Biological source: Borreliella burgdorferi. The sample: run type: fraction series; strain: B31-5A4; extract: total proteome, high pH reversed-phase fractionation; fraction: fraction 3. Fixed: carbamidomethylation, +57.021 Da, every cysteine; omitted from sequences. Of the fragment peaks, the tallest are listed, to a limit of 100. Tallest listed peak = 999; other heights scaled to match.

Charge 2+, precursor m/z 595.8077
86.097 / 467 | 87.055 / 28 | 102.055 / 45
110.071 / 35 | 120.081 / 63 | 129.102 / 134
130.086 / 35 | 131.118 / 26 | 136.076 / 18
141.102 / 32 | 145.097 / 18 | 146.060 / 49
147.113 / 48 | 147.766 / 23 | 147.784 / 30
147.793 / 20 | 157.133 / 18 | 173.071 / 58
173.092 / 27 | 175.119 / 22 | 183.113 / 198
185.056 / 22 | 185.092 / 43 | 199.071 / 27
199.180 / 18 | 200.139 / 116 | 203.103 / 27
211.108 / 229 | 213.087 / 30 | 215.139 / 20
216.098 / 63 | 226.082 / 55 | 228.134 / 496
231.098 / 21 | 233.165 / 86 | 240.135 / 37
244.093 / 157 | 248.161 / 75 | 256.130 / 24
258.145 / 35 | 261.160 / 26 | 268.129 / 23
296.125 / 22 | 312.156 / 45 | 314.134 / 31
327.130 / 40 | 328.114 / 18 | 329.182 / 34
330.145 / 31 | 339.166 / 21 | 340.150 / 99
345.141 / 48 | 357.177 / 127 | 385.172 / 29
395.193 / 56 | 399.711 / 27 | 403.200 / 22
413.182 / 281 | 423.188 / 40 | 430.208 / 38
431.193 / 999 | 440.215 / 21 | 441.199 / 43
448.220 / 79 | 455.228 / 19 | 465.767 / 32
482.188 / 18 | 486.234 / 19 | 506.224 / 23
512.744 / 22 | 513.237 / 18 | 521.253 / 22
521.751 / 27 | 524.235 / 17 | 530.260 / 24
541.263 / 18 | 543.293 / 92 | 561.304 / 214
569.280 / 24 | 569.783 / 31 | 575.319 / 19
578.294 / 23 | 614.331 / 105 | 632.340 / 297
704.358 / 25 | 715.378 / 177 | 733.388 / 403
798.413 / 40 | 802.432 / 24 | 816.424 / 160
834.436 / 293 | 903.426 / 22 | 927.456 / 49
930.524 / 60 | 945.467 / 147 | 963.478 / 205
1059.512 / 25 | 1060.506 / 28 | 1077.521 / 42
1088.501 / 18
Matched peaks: 147.113 [y1 +K], 569.280 [y4 +S(+79.97)VR], 834.436 [y6 +HK], 963.478 [y7 +E], 1077.521 [y8 +N], 228.134 [b2 +IN], 357.177 [b3 +E], 129.102 [y1-H2O], 130.086 [y1-NH3], 816.424 [y6-H2O], 945.467 [y7-H2O], 1059.512 [y8-H2O], 530.260 [y8-H2O^2], 211.108 [b2-NH3], 339.166 [b3-H2O], 340.150 [b3-NH3], 200.139 [a2], 329.182 [a3], 86.097 [Imm-L/I], 87.055 [Imm-N], 102.055 [Imm-E], 110.071 [Imm-H], 1060.506 [y8-H2O+i]
ID: INEHKS(+79.97)VRK
Certainty: firm, 99%
Other candidates: none found
Mods: phosphorylation on S6
Share of listed intensity explained: 36%
Order not shown by the fragments: H4-K5, S6-R8